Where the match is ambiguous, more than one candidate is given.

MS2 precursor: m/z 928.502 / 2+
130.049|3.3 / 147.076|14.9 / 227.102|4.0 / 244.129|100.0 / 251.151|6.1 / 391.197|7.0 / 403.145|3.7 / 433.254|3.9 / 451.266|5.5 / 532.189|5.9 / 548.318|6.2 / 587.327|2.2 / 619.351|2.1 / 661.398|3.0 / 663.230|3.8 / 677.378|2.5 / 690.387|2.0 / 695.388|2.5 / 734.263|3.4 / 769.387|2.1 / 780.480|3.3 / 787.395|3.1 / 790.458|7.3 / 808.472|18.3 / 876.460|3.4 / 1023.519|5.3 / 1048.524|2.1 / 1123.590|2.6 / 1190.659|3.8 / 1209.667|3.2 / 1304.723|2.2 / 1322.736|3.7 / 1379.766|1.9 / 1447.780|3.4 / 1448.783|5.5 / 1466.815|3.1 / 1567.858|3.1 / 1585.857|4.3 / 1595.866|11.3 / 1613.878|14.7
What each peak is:
  147.076 y1
  244.129 y2
  391.197 y3
  1048.524 y10
  251.151 b2
  451.266 b4
  548.318 b5
  661.398 b6
  808.472 b7
  130.049 y1-NH3
  227.102 y2-NH3
  433.254 b4-H2O
  790.458 b7-H2O
  1190.659 b11-H2O
  1447.780 b14-H2O
  780.480 a7
  1448.783 b14-H2O M+1
Proposed sequence: HLSLPLFPTTTIGSFPQ
Chance of being right: 99%
Modifications: none; Formula: C88H134N20O24; Intensity explained: 68%; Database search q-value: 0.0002; Species: Sordaria macrospora; Termini: one end was not made by the enzyme; Order not fixed by the main ion series: H1-L2, S3-L4, P8-S14

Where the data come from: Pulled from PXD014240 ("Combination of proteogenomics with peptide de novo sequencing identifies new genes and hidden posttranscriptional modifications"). The specimen is from Sordaria macrospora. Sample conditions: strain: R19027 (wild type); genotype: wild type; genome: PRJNA391581; material: mycelium; time: 7 days; medium: BMM liquid medium; method: trypsin digestion, pH 8. Protease used: trypsin.